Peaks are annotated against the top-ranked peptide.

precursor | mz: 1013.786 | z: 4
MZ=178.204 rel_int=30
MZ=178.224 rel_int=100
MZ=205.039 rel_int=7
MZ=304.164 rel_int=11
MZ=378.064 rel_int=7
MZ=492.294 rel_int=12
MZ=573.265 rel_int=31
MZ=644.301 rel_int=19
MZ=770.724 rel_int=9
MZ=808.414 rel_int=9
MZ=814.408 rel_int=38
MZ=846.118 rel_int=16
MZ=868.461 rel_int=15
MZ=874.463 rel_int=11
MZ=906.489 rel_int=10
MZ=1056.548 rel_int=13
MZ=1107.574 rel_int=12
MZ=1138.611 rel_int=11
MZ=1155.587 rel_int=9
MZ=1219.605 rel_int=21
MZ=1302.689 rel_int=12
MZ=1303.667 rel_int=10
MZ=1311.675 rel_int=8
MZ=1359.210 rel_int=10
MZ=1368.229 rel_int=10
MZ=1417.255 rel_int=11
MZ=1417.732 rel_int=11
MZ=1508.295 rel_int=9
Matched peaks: 304.164 is y2, 573.265 is y5, 644.301 is y6, 814.408 is y8, 1056.548 is y9, 1219.605 is y10, 492.294 is b5, 874.463 is b25+++, 1417.255 is b27++, 1302.689 is b25-NH3++, 1359.210 is b26-NH3++
Best candidate: AGLLHNILPSQSTDLHHSVGTELLSLVYK(+114.04)GIAPGDER [0.60]

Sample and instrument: Organism of origin: Homo sapiens. Recorded for this sample: strain: HEK293T; material: cells; genotype: mysterin RZ finger mutant (H4509A) overexpression; extract: K-ε-GG ubiquitin remnant peptide enrichment. The proteins were cleaved with trypsin. Fragment spectra were generated by HCD and measured on Orbitrap Fusion Lumos.